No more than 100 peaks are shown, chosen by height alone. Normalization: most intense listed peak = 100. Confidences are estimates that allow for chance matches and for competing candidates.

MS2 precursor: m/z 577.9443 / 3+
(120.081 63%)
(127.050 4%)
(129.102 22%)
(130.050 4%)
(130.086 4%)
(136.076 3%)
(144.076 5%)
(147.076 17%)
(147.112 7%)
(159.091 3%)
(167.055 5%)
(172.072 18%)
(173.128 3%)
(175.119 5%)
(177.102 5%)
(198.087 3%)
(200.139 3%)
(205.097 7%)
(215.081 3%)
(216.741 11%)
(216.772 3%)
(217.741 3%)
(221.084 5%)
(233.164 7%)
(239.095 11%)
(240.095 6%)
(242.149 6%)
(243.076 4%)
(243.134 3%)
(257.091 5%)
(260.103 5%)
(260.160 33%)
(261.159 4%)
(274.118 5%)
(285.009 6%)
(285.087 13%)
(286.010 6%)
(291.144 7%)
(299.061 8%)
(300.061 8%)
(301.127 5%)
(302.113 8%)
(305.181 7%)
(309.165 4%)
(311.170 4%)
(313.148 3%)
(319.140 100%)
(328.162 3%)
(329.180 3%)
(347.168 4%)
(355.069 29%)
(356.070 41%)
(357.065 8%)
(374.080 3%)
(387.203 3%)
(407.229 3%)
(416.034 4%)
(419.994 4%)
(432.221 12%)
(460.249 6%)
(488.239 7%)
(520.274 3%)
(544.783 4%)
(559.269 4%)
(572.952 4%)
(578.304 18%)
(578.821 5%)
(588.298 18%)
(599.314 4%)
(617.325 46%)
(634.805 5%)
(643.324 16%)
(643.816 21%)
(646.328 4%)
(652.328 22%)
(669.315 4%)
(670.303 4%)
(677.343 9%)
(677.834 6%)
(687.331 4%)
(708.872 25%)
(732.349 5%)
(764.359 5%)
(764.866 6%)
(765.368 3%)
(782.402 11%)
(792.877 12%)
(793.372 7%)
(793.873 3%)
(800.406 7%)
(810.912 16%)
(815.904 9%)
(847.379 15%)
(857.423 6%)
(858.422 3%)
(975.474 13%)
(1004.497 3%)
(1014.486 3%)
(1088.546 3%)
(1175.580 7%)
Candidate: FGSSPQRDPNWIGDR [probable]
Mods: none
Elemental formula: C75H110N24O24
Error: -0.8 ppm
Bond coverage: 8 of 14
Protein match: Protein CASC3 (Casc3, Q8K3W3)
Residues: 260-274
Organism: Mus musculus
Observed mass: 1730.811 Da
Order not fixed by the main ion series: P5-D8, P9-N10, G13-D14
Labelled peaks: y1 (175.12); y3 (347.17); y4 (460.25); y5 (646.33); y7 (857.42); y11^2+ (677.34); y13^2+ (764.36); y14^2+ (792.88); b2 (205.10); b3-H2O (274.12); a2 (177.10); imm. F (120.08); imm. W (159.09); y13^2+ M+1 (764.87); y13^2+ M+2 (765.37); y14^2+ M+1 (793.37); y14^2+ M+2 (793.87); y7 M+1 (858.42)

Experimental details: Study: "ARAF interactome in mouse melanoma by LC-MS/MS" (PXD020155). Organism(s): Mus musculus. Conditions of this sample: strain: NRAS-mutated mouse melanoma cells; material: cultured melanoma cells; medium: HAM F-12 with 10% fetal bovine serum; extract: anti-ARAF immunoprecipitation, on-bead tryptic digest. Protein cleavage by trypsin. The measurements used Q Exactive HF-X as the mass spectrometer and HCD for fragmentation.